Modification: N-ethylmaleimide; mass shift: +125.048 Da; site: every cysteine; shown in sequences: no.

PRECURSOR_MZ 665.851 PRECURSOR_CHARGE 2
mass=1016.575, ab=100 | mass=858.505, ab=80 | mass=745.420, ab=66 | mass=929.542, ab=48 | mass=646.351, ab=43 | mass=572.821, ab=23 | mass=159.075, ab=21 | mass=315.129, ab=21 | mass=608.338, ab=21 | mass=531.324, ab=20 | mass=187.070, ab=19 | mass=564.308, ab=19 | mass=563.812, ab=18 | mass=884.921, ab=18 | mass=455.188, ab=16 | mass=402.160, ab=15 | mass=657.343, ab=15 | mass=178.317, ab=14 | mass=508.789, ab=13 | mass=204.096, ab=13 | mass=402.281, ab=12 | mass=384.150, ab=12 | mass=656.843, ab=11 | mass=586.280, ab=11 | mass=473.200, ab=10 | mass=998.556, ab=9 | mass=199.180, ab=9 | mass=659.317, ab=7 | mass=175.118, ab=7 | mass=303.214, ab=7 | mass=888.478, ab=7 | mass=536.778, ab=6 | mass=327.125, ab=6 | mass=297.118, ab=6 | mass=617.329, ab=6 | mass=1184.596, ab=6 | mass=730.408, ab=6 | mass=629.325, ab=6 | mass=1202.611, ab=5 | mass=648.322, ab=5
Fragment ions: y9 = 1016.575, y7 = 858.505, y6 = 745.420, y8 = 929.542, y5 = 646.351, y10++ = 572.821, a2 = 159.075, b3 = 315.129, y11++ = 608.338, y4 = 531.324, b2 = 187.070, y10-NH3++ = 564.308, y10-H2O++ = 563.812, b5-H2O = 455.188, b4 = 402.160, p-NH3++ = 657.343, y9++ = 508.789, y3 = 402.281, b4-H2O = 384.150, p-H2O++ = 656.843, b6 = 586.280, b5 = 473.200, y9-H2O = 998.556, y2 = 303.214, b3-H2O = 297.118, b11 = 1184.596, y5-NH3 = 629.325
Best match: DAQSALVDEVRK (confidence 99%)
Elemental formula: C55H95N17O21
Stretches of unproven order: none

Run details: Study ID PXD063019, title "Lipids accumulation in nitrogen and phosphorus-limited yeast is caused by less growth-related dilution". Species listed for the study: Yarrowia lipolytica and Rhodotorula toruloides. Protein cleavage by trypsin. Fragmentation type: HCD.